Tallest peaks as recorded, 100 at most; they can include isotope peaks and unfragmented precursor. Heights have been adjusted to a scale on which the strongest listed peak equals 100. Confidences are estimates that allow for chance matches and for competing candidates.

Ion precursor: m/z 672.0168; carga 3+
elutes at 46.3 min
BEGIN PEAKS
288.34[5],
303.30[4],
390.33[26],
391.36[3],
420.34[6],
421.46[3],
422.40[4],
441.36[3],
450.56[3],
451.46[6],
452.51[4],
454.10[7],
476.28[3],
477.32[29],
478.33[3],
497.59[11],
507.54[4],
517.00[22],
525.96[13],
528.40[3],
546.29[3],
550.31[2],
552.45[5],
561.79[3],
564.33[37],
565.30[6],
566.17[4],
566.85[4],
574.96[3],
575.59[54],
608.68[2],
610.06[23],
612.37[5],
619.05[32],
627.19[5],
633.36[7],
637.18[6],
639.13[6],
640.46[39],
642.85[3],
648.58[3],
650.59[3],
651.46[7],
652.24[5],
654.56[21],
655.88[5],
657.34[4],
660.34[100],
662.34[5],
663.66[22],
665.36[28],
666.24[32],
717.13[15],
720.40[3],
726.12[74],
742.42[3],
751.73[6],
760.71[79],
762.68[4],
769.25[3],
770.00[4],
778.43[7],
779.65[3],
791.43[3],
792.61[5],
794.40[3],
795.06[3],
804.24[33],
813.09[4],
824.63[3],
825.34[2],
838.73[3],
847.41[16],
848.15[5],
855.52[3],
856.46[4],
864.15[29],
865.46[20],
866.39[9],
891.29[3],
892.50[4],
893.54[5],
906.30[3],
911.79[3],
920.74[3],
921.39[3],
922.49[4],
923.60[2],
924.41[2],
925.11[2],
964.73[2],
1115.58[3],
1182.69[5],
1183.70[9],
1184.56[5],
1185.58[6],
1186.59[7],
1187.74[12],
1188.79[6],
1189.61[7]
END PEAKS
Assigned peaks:
| m/z | ion |
|---|---|
| 303.30 | y2 |
| 390.33 | y3 |
| 477.32 | y4 |
| 564.33 | y5 |
| 665.36 | y6 |
| 778.43 | y7 |
| 865.46 | y8 |
| 612.37 | y12^2 |
| 633.36 | b3 |
| 720.40 | b4 |
| 791.43 | b5 |
| 497.59 | b7^2 |
| 525.96 | b8^2 |
| 575.59 | b9^2 |
| 619.05 | b10^2 |
| 726.12 | b12^2 |
| 517.00 | b8-H2O^2 |
| 610.06 | b10-H2O^2 |
| 717.13 | b12-H2O^2 |
| 760.71 | b13-H2O^2 |
| 804.24 | b14-H2O^2 |
| 847.41 | b15-H2O^2 or y8-H2O |
| 666.24 | prec-H2O^3 |
| 391.36 | y3 M+1 |
| 478.33 | y4 M+1 |
| 565.30 | y5 M+1 |
| 866.39 | y8 M+1 |
First choice: [TMTpro]-SQISADSGVSLTSSSQR
Confidence: confident, 99%
Also possible: none
Mods: a TMTpro tag on the N-terminus | Elemental formula: C75[13C]7H141N23[15N]2O33 | Calculated monoisotopic mass: 2013.0299 Da | Precursor mass error: -0.7 ppm | Matched intensity: 55% | Cleavages seen: 12 of 16 | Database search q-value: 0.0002 | Organism: Homo sapiens | Precursor neutral mass: 2013.029 Da

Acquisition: The sample material stems from Homo sapiens. The study maps ERK-dependent protein and phosphosite changes in KRAS mutant pancreatic cancer cell lines treated with the selective ERK1/2 inhibitor SCH772984 or DMSO for 1 and 24 h. Each cell line forms one TMTpro 16-plex set (quadruplicates per condition and time), fractionated by high-pH reversed phase and analysed for global proteome and Fe-NTA/TiO2-enriched phosphoproteome. The sample: material: cultured cells; health: pancreatic ductal adenocarcinoma (KRAS mutant); extract: total peptides (global proteome); multiplexed conditions: SCH772984 1 uM vs vehicle (DMSO), 1 h and 24 h; fraction: 16. Peptides were produced with trypsin as the protease. Peptides were fragmented with CID and the spectra were recorded on Orbitrap Fusion Lumos. Fragments were measured at unit resolution, so match them within 0.5 m/z.